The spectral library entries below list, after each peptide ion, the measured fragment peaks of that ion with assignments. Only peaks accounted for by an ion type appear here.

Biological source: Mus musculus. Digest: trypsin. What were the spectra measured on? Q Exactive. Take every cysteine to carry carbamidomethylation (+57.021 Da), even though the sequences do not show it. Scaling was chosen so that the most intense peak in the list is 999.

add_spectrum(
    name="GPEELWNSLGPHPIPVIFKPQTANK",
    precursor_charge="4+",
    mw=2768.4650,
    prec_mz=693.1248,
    mass=[197.127, 226.118, 227.101, 235.118, 241.082, 256.130, 259.092, 261.155, 266.111, 276.171, 284.124, 292.140, 301.130, 356.145, 385.170, 395.156, 413.166, 433.241, 498.257, 526.246, 582.007, 621.861, 658.351, 686.720, 748.746, 749.086, 786.445, 872.502, 933.516, 972.552, 973.058, 1029.575, 1046.591, 1122.615, 1242.714],
    h=[63, 132, 80, 100, 82, 98, 112, 115, 86, 218, 301, 120, 139, 140, 122, 130, 257, 129, 189, 106, 91, 263, 999, 200, 205, 508, 315, 407, 236, 140, 291, 304, 138, 144, 332],
    label=["internal PV", "internal PQ", "internal PE", "internal PH", "internal EE-H2O", "a3", "internal EE", "y2", "b3-H2O", "internal FK", "b3", "internal GPH", "internal WN", "internal PEE", "a4", "b4-H2O", "b4", "y4", "a5", "b5", "y16+++", "y11++", "y6", "y19+++", "y20+++", "y20+++ isotope", "y7", "y16++", "y8", "y18++", "y18++ isotope", "y19++", "y9", "y20++", "y11"]
)
Confidence: high

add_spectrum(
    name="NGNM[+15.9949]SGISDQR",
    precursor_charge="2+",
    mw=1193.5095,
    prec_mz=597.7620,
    mass=[86.097, 87.056, 172.071, 175.118, 269.087, 286.113, 286.148, 303.177, 418.206, 433.146, 505.234, 540.734, 618.326, 675.340, 744.363, 762.374],
    h=[119, 262, 265, 174, 189, 200, 134, 999, 107, 215, 841, 144, 129, 671, 171, 583],
    label=["imm. L/I", "a1", "b2", "y1", "b3-NH3", "b3", "y2-NH3", "y2", "y3", "b4", "y4", "y10++", "y5", "y6", "y7-H2O", "y7"]
)
Confidence: high

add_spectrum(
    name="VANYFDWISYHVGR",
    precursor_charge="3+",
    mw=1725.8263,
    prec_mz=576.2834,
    mass=[120.081, 136.076, 143.118, 159.092, 171.113, 175.119, 232.141, 285.157, 331.212, 349.152, 426.168, 449.185, 468.272, 566.780, 631.333, 640.315, 718.362, 831.442, 1017.529, 1018.526, 1132.554, 1279.640],
    h=[391, 221, 437, 252, 387, 111, 184, 210, 153, 70, 93, 127, 240, 104, 212, 92, 999, 381, 249, 280, 405, 215],
    label=["imm. F", "imm. Y", "a2", "imm. W", "b2", "y1", "y2", "b3", "y3", "internal ANY", "internal YFD", "internal FDW", "y4", "y9++", "y5", "y10++", "y6", "y7", "y8", "y8 isotope", "y9", "y10"]
)
Confidence: high